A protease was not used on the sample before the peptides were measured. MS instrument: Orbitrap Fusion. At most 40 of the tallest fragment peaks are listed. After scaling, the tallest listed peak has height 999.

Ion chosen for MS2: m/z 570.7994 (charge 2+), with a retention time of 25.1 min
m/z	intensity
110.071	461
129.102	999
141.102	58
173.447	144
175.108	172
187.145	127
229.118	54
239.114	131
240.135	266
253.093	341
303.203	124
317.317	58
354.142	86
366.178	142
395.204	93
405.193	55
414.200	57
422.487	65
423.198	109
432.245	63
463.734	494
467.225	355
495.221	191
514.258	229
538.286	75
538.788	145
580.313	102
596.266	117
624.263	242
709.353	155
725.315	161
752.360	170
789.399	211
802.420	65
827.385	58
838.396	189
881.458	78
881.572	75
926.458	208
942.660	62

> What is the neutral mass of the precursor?
Subtract 1.00728 from the m/z and multiply the result by 2: 1139.584 Da.

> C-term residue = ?
Valine, symbol V.

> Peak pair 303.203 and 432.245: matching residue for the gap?
The gap amounts to 129.042; the matching residue is glutamate (E) at residue mass 129.043.

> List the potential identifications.
ITHDIEEKGV, very high, 99%

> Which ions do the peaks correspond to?
  110.07 imm(H)
  175.11 y2
  187.15 a2
  229.12 internal DI
  239.11 internal TH
  253.09 internal HD
  303.20 y3
  354.14 internal THD
  366.18 internal HDI
  395.20 y7 2+
  432.25 y4
  463.73 y8 2+
  467.23 b4
  495.22 internal HDIE
  514.26 y9 2+
  580.31 b5
  709.35 b6
  789.40 y7
  838.40 b7
  926.46 y8

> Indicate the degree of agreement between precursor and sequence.
Computed m/z 570.7984, giving +1.7 ppm error.

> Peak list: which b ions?
b4, b5, b6 and b7.

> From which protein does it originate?
Septin-9 (SEPTIN9, Q9UHD8), residues 345 to 354.